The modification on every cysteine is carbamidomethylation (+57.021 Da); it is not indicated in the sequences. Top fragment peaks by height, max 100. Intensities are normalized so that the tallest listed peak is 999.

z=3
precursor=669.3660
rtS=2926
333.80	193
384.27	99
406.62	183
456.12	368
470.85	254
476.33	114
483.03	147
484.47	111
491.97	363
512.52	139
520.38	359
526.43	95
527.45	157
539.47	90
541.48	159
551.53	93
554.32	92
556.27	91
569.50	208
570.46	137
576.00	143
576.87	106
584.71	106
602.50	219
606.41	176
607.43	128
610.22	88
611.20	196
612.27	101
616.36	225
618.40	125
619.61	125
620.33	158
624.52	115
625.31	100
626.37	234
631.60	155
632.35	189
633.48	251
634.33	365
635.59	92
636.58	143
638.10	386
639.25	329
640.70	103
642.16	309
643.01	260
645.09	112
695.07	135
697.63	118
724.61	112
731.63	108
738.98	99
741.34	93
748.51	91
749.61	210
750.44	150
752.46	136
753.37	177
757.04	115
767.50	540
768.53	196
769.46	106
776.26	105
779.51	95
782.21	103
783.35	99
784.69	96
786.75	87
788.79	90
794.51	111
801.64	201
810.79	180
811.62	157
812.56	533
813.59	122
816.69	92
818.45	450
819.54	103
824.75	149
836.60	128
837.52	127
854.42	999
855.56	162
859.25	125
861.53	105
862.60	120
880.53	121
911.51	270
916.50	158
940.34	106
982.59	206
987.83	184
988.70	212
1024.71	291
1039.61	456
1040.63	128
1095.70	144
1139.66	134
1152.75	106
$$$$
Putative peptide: ELRAEAAAVAGLSTPGSLHR
Match confidence: high
Mods: none
Elemental formula: C85H144N28O28
Monoisotopic mass: 2005.0705 Da
Mass error: +2.8 ppm
Backbone bonds with an ion: 9 of 19
Measured neutral mass: 2005.076 Da
Residues the ladder does not order: E1-A7, T14-P15, G16-H19
Annotation: 456.12 -> b9^2, 491.97 -> b10^2, 520.38 -> b11^2, 569.50 -> y5, 633.48 -> y13^2, 741.34 -> b7, 767.50 -> y7, 768.53 -> y7+i, 794.51 -> b8-H2O, 812.56 -> b8, 813.59 -> b8+i, 854.42 -> y8, 855.56 -> y8+i, 911.51 -> b9, 916.50 -> b19^2, 982.59 -> b10, 1024.71 -> y10, 1039.61 -> b11, 1040.63 -> b11+i, 1095.70 -> y11, 1152.75 -> b12

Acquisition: The study's record names Mus musculus and Rattus norvegicus. Conditions of this sample: material: brain membrane fraction; treatment: affinity purification with anti-RTN4R; method: Orbitrap Elite, CID top10. The digest was prepared with trypsin. Fragments were measured at unit resolution, so match them within 0.5 m/z.